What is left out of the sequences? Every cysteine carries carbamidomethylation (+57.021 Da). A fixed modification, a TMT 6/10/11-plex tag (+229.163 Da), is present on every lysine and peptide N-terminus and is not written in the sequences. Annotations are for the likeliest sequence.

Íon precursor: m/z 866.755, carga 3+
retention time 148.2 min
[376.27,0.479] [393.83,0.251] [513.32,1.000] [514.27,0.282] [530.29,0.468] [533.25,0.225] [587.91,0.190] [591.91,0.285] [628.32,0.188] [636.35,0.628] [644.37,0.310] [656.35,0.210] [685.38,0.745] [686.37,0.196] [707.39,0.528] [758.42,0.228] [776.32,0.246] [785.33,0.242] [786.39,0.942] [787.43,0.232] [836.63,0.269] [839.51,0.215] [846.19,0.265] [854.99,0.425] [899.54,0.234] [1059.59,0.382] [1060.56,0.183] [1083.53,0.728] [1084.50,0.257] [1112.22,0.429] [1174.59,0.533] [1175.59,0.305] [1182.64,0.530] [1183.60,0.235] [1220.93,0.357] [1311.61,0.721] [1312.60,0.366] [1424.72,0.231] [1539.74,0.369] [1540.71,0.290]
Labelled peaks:
ion	m/z
y1 +K	376.27
y2 +H	513.32
y3 +D	628.32
y4 +G	685.38
y5 +T	786.39
y5++	393.83
y6 +L	899.54
y7 +C	1059.59
y7++	530.29
y8 +D	1174.59
y8++	587.91
y9++ +I	644.37
y11++ +VE	758.42
b4	636.35
b5 +A	707.39
b8 +CSE	1083.53
b9 +V	1182.64
b9++	591.91
b10 +E	1311.61
b10++	656.35
b11 +I	1424.72
b12 +D	1539.74
b18++	1112.22
a6	839.51
y2 13C	514.27
y4 13C	686.37
y5 13C	787.43
y7 13C	1060.56
b8 13C	1084.50
y8 13C	1175.59
b9 13C	1183.60
b10 13C	1312.60
b12 13C	1540.71
Putative peptide: SYGVACSEVEIDCLTGDHK - almost certain, 99%
Mods: only the fixed ones
Formula: C104[13C]8H178N26[15N]2O38S2
Calculated mass: 2597.2507 Da
Source protein: Xanthine dehydrogenase/oxidase (Xdh, P22985)
Residues: 1154-1172
Species: Rattus norvegicus
Precursor neutral mass: 2597.243 Da
Residues whose order the peaks leave open: S1-V4, C6-E8

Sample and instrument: The sample under study is from Rattus norvegicus. Conditions of this sample: strain: Han Wistar (RjHan:WI); time: 12 weeks on diet; diet: CDAA and CSAA animals mixed in one TMT plex. Digestion enzyme: trypsin. Setup: Orbitrap Fusion Lumos, CID. Fragment tolerance: 0.5 m/z.